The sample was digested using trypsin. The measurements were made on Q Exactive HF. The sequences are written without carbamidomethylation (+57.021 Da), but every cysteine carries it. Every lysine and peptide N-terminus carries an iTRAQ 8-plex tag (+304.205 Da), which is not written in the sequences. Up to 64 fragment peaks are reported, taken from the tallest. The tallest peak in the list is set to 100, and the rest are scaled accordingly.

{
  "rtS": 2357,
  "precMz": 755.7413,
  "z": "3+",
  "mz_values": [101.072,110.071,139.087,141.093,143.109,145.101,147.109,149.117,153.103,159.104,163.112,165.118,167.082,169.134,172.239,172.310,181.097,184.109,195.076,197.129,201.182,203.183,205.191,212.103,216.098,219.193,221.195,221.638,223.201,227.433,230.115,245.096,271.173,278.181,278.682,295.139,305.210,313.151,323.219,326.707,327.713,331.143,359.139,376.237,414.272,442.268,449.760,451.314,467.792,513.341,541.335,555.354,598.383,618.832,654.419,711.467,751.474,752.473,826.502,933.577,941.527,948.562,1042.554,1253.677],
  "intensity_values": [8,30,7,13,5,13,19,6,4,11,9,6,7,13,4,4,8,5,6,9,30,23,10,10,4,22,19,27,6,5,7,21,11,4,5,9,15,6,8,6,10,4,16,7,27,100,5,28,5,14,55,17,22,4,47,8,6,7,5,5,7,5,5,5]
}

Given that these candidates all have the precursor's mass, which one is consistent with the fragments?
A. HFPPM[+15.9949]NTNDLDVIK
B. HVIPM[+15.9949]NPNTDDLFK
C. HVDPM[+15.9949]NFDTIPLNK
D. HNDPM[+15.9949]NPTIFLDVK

HVIPM[+15.9949]NPNTDDLFK, option B. Totals of matched b and y ions: 3 for A, 16 for B, 5 for C and 3 for D.

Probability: 99%
Marked peaks:
110.07 → H immonium
212.10 → int. NP
216.10 → int. NT
221.64 → b1++
245.10 → int. PM[+15.9949]
271.17 → b2++
295.14 → int. PNT-H2O
305.21 → whole tag
313.15 → int. PNT
327.71 → b3++
359.14 → int. PM[+15.9949]N
376.24 → b4++
414.27 → a1
442.27 → b1
449.76 → b5++
451.31 → y1
513.34 → a2
541.34 → b2
598.38 → y2
654.42 → b3
711.47 → y3
751.47 → b4
826.50 → y4
941.53 → y5
1042.55 → y6
1253.68 → y8